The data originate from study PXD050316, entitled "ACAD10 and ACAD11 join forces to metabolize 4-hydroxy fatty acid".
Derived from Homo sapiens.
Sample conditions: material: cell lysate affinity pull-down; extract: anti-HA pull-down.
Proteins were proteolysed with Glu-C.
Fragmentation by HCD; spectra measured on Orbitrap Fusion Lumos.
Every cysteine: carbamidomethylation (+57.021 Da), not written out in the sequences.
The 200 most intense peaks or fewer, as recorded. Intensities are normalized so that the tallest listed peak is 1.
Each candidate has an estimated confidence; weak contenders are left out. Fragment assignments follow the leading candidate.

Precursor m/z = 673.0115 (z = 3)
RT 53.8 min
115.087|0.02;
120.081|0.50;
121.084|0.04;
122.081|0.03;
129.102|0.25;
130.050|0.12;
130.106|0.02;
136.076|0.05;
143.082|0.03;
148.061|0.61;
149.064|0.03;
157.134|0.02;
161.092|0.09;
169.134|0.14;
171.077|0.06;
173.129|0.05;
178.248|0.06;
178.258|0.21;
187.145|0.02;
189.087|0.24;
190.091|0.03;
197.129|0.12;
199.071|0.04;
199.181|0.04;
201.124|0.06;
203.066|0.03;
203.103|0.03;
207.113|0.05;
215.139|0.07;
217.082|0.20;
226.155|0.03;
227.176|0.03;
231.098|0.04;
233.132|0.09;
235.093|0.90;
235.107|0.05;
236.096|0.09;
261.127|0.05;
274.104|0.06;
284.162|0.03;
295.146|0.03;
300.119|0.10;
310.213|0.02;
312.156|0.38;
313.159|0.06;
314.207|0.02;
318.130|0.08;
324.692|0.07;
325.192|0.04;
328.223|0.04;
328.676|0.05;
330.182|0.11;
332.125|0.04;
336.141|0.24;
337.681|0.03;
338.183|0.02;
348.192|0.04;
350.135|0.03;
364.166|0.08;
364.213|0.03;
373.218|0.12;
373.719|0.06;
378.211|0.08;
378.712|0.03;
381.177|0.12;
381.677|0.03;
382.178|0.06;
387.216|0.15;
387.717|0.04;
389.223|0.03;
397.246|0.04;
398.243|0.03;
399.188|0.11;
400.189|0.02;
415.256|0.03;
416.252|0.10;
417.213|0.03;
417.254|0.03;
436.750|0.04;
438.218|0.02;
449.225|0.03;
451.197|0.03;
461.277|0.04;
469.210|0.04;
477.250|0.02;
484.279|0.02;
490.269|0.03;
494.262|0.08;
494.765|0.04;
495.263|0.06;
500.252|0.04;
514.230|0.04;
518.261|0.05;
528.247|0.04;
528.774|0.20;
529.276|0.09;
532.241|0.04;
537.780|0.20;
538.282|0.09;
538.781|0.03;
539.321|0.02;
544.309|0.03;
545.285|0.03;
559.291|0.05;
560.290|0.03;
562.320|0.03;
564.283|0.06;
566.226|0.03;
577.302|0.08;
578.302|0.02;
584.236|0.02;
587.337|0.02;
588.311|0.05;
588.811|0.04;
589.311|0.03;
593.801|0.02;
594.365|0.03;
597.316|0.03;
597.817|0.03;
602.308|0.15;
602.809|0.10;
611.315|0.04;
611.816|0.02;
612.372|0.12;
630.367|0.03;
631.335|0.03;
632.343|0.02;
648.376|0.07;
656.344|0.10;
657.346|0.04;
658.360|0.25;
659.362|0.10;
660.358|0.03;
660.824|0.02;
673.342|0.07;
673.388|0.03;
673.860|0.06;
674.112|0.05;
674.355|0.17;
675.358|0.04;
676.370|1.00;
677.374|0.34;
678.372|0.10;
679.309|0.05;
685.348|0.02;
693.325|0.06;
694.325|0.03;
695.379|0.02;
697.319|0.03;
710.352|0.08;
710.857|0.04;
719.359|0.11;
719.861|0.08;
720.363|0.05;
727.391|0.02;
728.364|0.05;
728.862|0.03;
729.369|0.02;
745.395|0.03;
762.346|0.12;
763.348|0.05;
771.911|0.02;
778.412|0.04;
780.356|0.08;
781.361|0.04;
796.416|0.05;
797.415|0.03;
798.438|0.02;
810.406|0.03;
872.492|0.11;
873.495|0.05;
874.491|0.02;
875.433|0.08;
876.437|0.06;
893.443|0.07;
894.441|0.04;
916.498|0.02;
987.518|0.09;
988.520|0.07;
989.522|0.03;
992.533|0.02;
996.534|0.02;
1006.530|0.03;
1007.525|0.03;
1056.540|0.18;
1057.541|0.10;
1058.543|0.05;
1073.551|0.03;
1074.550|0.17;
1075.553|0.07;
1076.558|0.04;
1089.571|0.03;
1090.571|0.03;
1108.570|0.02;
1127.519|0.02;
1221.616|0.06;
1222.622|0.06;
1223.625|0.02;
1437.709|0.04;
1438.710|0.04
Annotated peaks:
ion	m/z
y1	148.061
y2	235.093
y3	336.141
y4	449.225
y7	796.416
b2	261.127
b3	389.223
b4	490.269
b5	577.302
b6	676.370
b7^2+	387.216
b8	872.492
b8^2+	436.750
b9	987.518
b9^2+	494.262
b10	1074.550
b10^2+	537.780
b11	1221.616
b11^2+	611.315
b13^2+	728.364
y1-H2O	130.050
y2-H2O	217.082
y3-H2O	318.130
y6-H2O	631.335
y10-H2O	1127.519
b2-CH4SO	197.129
b5-H2O	559.291
b6-CH4SO	612.372
b6-H2O	658.360
b7-H2O^2+	378.211
b10-H2O	1056.540
b10-H2O^2+	528.774
b11-H2O^2+	602.308
b13-H2O	1437.709
b13-H2O^2+	719.359
a2	233.132
a6	648.376
internal-TS-CO	161.092
internal-TS-H2O	171.077
internal-SL-CO	173.129
internal-LT-CO	187.145
internal-TS	189.087
internal-LL-CO	199.181
internal-SL	201.124
internal-DS	203.066
internal-SF-CO	207.113
internal-LT	215.139
internal-LL	227.176
internal-SF	235.107
internal-SVP	284.162
internal-FF	295.146
internal-LLT-H2O	310.213
internal-PVD	312.156
internal-SLL	314.207
internal-LLT	328.223
internal-FSL-H2O	330.182
internal-DSF-H2O	332.125
internal-FSL	348.192
internal-DSF	350.135
internal-SFF-H2O	364.166
internal-SFF	382.178
internal-PVDS	399.188
internal-SLLT	415.256
internal-KTSV	416.252
internal-FSLL	461.277
internal-SFFS	469.210
internal-FFSL	495.263
internal-PVDSFF	693.325
Imm-F	120.081
Imm-F iso1	121.084
y1 iso1	149.064
internal-TS iso1	190.091
y2 iso1	236.096
internal-PVD iso1	313.159
b7-H2O^2+ iso1	378.712
b7^2+ iso1	387.717
internal-PVDS iso1	400.189
internal-KTSV iso1	417.254
b9^2+ iso1	494.765
b10-H2O^2+ iso1	529.276
b10^2+ iso1	538.282
b10^2+ iso2	538.781
b5-H2O iso1	560.290
b5 iso1	578.302
b11-H2O^2+ iso1	602.809
b11^2+ iso1	611.816
b6-H2O iso1	659.362
b6 iso1	677.374
b6 iso2	678.372
internal-PVDSFF iso1	694.325
b13-H2O^2+ iso1	719.861
b13-H2O^2+ iso2	720.363
b13^2+ iso1	728.862
b13^2+ iso2	729.369
y7 iso1	797.415
b8 iso1	873.495
b8 iso2	874.491
b9 iso1	988.520
b9 iso2	989.522
b10-H2O iso1	1057.541
b10-H2O iso2	1058.543
b10 iso1	1075.553
b10 iso2	1076.558
b11 iso1	1222.622
b11 iso2	1223.625
b13-H2O iso1	1438.710
Likeliest peptide: M[+15.9949]LKTSVPVDSFFSLLTSE
Chance of being right: 99%
Modified residues: oxidation on M1; Elemental formula: C91H145N19O30S; Intensity explained: 71%; Bonds covered: 15 of 17; Species: Homo sapiens; Residues the ladder does not order: M1-L2, F12-S13